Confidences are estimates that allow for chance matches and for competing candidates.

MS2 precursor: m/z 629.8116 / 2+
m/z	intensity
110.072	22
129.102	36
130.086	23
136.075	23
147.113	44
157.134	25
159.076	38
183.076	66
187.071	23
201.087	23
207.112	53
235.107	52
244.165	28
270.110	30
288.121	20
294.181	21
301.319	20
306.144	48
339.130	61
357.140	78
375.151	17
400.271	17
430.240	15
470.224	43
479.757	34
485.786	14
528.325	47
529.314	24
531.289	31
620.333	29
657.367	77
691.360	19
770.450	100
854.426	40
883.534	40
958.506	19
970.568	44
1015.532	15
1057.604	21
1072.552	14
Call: DAGGPTEEELLK, probability 0.90
Mass error: -0.2 ppm
Explained intensity: 18%
Backbone bonds with an ion: 4 of 11
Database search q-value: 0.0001
From protein: BTB/POZ domain-containing protein KCTD3 (Kctd3, Q8BFX3)
Residues: 584-595
Protein's organism: Mus musculus
Neutral mass: 1257.609 Da
Interpreted peaks: 129.10: y1-18 | 130.09: y1-17 | 147.11: y1 | 159.08: a2 | 187.07: b2 | 479.76: y8(2+) | 958.51: y8 | 1015.53: y9 | 1072.55: y10

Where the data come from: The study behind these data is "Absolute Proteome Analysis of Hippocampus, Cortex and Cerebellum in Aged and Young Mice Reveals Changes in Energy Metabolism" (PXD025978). The sample comes from Mus musculus. Experimental condition: strain: C57BL/10J; extract: SDS lysate, MED FASP LysC and trypsin digest. Proteolytic enzyme: trypsin. The instrument in this experiment was Q Exactive HF; ions were fragmented by HCD.